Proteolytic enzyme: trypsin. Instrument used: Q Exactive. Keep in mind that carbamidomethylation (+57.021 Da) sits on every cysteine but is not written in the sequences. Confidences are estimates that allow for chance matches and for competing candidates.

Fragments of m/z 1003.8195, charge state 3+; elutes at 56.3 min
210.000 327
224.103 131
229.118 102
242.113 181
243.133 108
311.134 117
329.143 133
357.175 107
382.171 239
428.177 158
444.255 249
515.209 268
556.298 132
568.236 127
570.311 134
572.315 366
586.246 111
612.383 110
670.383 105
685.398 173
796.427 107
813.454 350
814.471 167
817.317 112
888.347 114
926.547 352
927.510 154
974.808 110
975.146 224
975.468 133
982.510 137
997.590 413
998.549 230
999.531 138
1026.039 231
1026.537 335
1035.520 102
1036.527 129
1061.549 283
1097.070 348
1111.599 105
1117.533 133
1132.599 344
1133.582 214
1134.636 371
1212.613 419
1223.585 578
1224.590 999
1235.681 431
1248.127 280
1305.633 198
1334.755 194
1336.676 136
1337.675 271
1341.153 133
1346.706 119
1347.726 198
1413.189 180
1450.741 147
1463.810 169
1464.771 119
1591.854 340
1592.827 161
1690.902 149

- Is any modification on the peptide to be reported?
  No.

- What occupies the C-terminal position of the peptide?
  R (arginine).

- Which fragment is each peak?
  444.255 is y4, 572.315 is y6, 685.398 is y7, 813.454 is y8, 926.547 is y9, 997.590 is y10, 1134.636 is y11, 1235.681 is y12, 1334.755 is y13, 1463.810 is y14, 1591.854 is y15, 796.427 is y15++, 1690.902 is y16, 982.510 is y18++, 1026.039 is y19++, 1061.549 is y20++, 1097.070 is y21++, 1132.599 is y22++, 1212.613 is y23++, 1248.127 is y24++, 1305.633 is y25++, 1341.153 is y26++, 1413.189 is y28++, 974.808 is y29+++, 242.113 is b3, 329.143 is b4, 515.209 is b6, 586.246 is b7, 817.317 is b9, 888.347 is b10, 224.103 is b3-H2O, 311.134 is b4-H2O, 382.171 is b5-H2O, 568.236 is b7-H2O, 229.118 is int. EV, 357.175 is int. VQE, 428.177 is int. PGSAD, 975.146 is y29+++ 13C, 1026.537 is y19++ 13C

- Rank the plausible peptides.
  SPGSADACAAASCLVQEVTHAIQLGAPTAR
Chance of being right: 0.99
Lower-ranked matches: none